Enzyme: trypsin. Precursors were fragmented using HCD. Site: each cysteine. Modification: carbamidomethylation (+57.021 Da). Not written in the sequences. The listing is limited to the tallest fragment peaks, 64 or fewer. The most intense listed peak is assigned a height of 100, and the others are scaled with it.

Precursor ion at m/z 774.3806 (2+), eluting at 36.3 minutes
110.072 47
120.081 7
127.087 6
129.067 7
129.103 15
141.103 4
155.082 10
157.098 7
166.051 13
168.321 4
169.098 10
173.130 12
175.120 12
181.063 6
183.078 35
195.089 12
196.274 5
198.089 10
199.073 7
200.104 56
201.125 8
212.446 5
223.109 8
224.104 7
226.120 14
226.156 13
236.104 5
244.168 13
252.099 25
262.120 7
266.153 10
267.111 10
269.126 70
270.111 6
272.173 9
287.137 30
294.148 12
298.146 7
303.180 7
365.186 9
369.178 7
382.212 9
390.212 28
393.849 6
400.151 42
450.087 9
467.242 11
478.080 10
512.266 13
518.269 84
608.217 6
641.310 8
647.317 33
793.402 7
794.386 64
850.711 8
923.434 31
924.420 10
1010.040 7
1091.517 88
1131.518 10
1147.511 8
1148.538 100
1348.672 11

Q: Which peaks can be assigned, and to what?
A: 175.120: y1, 303.180: y2, 390.212: y3, 518.269: y5, 647.317: y6, 794.386: y7, 923.434: y8, 1091.517: y10, 1148.538: y11, 1348.672: y13, 200.104: b2, 287.137: b3, 1131.518: y11-NH3, 183.078: b2-NH3, 269.126: b3-H2O, 270.111: b3-NH3, 382.212: b4-H2O, 127.087: GP-CO internal, 129.067: GA internal, 141.103: PA-CO internal, 155.082: GP internal, 169.098: PA internal, 173.130: SL-CO internal, 201.125: SL internal, 226.120: GPA internal, 120.081: imm(F)

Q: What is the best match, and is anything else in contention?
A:
#1 AQSLGPAEFQ[Deamidated]GASQR	0.99

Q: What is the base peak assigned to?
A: The ion at m/z 1148.538 is y11, corresponding to the last 11 residues (GPAEFQGASQR), charge 1+.

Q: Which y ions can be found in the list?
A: y1, y2, y3, y5, y6, y7, y8, y10, y11 and y13.

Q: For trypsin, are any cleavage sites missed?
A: No missed sites.